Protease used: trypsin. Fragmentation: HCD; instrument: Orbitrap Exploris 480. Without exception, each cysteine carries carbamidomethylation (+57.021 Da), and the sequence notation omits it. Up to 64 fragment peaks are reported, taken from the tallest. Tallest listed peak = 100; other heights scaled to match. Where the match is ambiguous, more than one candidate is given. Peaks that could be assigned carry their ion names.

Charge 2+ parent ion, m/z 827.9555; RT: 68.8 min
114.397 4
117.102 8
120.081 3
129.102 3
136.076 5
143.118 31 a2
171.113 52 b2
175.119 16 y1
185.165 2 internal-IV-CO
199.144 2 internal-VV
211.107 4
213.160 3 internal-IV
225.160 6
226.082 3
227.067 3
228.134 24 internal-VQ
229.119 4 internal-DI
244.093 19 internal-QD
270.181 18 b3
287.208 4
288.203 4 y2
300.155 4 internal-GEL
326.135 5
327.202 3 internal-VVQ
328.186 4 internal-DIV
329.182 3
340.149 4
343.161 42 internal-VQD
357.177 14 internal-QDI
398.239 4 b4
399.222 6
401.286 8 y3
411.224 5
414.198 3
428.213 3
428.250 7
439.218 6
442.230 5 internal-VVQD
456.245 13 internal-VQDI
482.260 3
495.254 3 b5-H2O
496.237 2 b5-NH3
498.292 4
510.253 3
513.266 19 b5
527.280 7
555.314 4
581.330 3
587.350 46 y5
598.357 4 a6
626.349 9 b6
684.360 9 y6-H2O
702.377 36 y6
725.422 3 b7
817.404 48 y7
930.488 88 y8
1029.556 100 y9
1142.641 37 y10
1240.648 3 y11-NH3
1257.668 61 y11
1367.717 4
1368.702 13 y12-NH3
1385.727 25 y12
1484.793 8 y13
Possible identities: {"AVVQDIVLDN[Deamidated]GELLR": "confident"}
Modified residues: deamidation on N10
Elemental formula: C72H123N19O25
Calculated monoisotopic mass: 1653.8938 Da
Error: +1.6 ppm
Bond coverage: 12 of 14
Precursor neutral mass: 1653.896 Da